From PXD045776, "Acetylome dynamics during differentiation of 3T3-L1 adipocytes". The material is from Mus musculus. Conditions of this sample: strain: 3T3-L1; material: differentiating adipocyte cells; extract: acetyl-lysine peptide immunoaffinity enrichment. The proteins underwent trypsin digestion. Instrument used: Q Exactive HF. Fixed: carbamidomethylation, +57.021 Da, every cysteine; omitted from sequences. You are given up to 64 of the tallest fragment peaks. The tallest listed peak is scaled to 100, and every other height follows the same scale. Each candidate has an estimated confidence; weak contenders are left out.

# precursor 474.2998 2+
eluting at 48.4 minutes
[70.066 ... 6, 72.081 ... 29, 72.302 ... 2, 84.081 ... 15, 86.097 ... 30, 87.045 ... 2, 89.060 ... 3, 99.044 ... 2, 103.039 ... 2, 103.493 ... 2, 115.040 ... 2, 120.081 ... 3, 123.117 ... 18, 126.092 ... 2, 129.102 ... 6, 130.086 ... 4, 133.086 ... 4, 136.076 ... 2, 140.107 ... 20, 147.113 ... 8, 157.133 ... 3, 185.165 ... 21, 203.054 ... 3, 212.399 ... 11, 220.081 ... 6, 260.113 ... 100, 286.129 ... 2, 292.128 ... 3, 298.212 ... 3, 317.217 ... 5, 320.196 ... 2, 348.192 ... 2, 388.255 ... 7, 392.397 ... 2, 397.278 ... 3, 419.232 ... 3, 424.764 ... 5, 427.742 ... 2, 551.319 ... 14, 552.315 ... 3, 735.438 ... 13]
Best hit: VLK[Propionyl]YAGLK
ID confidence: 90%
Calculated mass: 946.5852 Da; Explained intensity: 44%; Backbone bonds with an ion: 6 of 7; From protein: Acetyl-CoA acetyltransferase, mitochondrial (Acat1, Q8QZT1); Position in protein: 333-340; Organism: Mus musculus; Observed mass: 946.585 Da; Order not shown by the fragments: G6-L7
Assigned peaks:
y1 147.113
y3 317.217
y4 388.255
y5 551.319
y6 735.438
y7 2+ 424.764
b3 397.278
y1-H2O 129.102
y1-NH3 130.086
a2 185.165
internal-YAG 292.128
immonium V 72.081
immonium K-NH3 84.081
immonium L/I 86.097
immonium Y 136.076